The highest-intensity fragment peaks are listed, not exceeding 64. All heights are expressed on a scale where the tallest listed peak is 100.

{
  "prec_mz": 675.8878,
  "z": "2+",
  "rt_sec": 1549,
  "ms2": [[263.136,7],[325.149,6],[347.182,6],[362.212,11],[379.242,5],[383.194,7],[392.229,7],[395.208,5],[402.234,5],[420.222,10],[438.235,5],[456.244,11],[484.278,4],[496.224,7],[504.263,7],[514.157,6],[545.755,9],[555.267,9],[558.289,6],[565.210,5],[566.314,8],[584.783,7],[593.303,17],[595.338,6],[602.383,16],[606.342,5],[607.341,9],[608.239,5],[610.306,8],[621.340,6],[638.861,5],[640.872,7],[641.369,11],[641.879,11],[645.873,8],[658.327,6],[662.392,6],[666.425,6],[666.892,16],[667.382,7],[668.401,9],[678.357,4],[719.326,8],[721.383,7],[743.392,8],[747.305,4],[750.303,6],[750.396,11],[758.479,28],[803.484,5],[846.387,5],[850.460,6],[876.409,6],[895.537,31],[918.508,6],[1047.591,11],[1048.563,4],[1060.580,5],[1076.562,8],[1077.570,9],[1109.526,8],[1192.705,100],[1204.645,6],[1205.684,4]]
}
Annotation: 602.383 (y5), 758.479 (y7 +GV), 895.537 (y8 +H), 1192.705 (y11 +PSL), 456.244 (b5), 593.303 (b6 +H), 1076.562 (b11), 1204.645 (b12 +K), 325.149 (b4-H2O), 438.235 (b5-H2O), 666.892 (precursor-H2O^2), 667.382 (precursor-NH3^2), 1077.570 (b11 iso1)
Sequence: ASPSLHGVVLDKK (almost certain, 99%)
Precursor error: -4.2 ppm
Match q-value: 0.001
From protein: DNA-directed RNA polymerase subunit beta (rpoB, A5FIJ3)
Position in protein: 885-897

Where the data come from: Sample from Flavobacterium johnsoniae. Experimental condition: medium: CYE medium. The sample was digested using trypsin. What were the spectra measured on? timsTOF Pro.